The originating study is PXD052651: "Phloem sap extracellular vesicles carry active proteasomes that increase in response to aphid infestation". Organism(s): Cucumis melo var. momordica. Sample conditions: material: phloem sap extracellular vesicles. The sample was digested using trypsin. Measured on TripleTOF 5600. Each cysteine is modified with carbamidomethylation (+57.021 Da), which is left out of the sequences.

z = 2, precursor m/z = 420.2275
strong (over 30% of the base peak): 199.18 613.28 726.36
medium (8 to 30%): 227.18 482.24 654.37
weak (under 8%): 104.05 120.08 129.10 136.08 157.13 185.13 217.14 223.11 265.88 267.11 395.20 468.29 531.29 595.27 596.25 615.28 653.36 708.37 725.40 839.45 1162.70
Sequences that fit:
1. ILMSGYR | 99%
Molecular formula: C37H62N10O10S | Mass error: +4.0 ppm | Matched intensity: 84% | Taxon: Cucumis melo
Peak labels: 104.05 is immonium M; 136.08 is immonium Y; 199.18 is a2; 227.18 is b2; 395.20 is y3; 482.24 is y4; 595.27 is y5-H2O; 596.25 is y5-NH3; 613.28 is y5; 726.36 is y6; 839.45 is parent